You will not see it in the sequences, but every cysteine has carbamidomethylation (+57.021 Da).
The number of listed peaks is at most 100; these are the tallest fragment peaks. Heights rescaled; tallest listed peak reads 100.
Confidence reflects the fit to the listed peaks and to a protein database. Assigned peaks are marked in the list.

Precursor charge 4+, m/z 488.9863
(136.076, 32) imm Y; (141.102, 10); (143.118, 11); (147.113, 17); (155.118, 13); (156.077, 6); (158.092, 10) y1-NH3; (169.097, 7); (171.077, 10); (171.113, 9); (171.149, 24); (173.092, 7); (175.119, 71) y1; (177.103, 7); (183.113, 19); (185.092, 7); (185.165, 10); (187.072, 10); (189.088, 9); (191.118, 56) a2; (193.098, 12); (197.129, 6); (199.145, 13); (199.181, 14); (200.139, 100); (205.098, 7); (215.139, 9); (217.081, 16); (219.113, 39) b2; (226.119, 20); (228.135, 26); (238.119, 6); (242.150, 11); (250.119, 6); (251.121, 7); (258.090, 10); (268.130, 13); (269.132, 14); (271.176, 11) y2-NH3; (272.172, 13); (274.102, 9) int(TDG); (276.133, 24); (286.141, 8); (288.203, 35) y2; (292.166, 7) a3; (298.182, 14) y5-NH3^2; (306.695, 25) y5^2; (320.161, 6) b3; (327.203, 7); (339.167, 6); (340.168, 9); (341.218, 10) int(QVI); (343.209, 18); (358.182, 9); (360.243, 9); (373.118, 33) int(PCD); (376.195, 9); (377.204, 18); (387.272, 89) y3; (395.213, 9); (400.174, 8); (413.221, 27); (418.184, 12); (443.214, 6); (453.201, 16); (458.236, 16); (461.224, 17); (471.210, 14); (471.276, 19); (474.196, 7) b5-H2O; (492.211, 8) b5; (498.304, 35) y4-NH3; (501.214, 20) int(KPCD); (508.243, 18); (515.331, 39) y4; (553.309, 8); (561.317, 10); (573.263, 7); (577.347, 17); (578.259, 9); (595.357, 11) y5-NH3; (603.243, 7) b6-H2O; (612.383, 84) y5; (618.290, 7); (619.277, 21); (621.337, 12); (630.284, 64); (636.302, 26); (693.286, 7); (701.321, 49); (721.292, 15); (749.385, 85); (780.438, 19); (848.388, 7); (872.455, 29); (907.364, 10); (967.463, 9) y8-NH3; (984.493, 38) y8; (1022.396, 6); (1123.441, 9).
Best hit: FATDGEGYKPCDPQVIR
Chance of being right: 0.99
Alternative assignments: none close
Molecular formula: C85H129N23O28S | Calculated monoisotopic mass: 1951.9098 Da | Precursor error: +3.2 ppm | Matched intensity: 37% | Bonds covered: 9 of 16 | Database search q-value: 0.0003 | Species: Mus musculus | Measured neutral mass: 1951.916 Da

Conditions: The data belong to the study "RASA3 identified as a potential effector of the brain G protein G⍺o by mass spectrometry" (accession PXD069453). Derived from Mus musculus. Experimental condition: material: whole brain lysate immunoprecipitate; treatment: control IgG IP; extract: gel plug in-gel tryptic digest. For digestion, trypsin was used. Spectra from Q Exactive Plus.